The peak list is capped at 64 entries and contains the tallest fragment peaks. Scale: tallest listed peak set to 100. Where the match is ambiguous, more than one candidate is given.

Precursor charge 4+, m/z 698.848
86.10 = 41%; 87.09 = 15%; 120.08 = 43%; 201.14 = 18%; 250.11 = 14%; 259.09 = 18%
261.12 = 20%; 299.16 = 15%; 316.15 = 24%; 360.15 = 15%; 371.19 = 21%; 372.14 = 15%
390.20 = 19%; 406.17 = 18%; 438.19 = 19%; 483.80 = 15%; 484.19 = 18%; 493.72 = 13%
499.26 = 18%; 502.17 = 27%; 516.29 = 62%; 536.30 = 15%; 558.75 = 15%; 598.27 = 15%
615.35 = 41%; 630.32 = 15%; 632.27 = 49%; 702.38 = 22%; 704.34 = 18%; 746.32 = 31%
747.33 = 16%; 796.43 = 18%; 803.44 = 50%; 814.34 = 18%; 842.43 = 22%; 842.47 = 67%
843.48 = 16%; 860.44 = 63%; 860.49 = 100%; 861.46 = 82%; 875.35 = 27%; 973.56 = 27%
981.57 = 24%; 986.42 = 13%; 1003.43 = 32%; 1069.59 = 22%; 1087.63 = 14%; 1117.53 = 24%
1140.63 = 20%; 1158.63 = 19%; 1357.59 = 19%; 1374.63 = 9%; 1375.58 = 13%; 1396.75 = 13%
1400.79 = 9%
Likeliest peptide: MGSENLNEQLEEFLANIGTSVQNVR
Chance of being right: 90%
Other candidates: n/a
Mods: none
Elemental formula: C117H190N34O43S
Theoretical neutral mass: 2791.3447 Da
Backbone bonds with an ion: 10 of 24
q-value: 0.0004
Protein's organism: Homo sapiens
What each peak is: L/I immonium = 86.10 | F immonium = 120.08 | internal EQL = 371.19 | internal EFL = 390.20 | y4-NH3 = 499.26 | y4 = 516.29 | y5 = 615.35 | b6 = 632.27 | y6 = 702.38 | b7 = 746.32 | y7 = 803.44 | y8-H2O = 842.43 | b8 = 875.35 | y9 = 973.56 | b9 = 1003.43 | y10-H2O = 1069.59 | y11-H2O = 1140.63 | y11 = 1158.63 | y13-H2O = 1400.79

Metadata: Sample species: Homo sapiens. The proteins had been digested by trypsin. The instrument in this experiment was TripleTOF 5600.